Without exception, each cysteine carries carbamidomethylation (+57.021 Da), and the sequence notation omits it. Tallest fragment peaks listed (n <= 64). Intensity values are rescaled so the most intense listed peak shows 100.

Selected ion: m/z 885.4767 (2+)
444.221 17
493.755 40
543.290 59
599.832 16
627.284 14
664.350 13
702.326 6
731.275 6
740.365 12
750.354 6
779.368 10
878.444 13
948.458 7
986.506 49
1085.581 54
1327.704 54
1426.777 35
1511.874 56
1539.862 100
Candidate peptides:
1. RGGSPGDLFVVIEVIPD, 0.99
Modified residues: none; Molecular formula: C80H128N20O25; Monoisotopic mass: 1768.9359 Da; Backbone bonds with an ion: 9 of 16; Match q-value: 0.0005; Observed mass: 1768.939 Da; Stretches of unproven order: R1-D7, P16-D17
Fragment ions:
m/z 627.284: b(7)
m/z 740.365: b(8) +L
m/z 444.221: b(9)++ +F
m/z 986.506: b(10) +V
m/z 493.755: b(10)++
m/z 1085.581: b(11) +V
m/z 543.290: b(11)++
m/z 599.832: b(12)++ +I
m/z 1327.704: b(13) +E
m/z 664.350: b(13)++
m/z 1426.777: b(14) +V
m/z 1539.862: b(15) +I

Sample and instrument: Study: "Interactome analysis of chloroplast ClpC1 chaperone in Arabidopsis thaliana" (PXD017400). The sample was prepared from Arabidopsis thaliana. Experimental condition: material: rosette leaf, StrepTactin affinity eluate. Digested with trypsin. The peptides were measured on Q Exactive.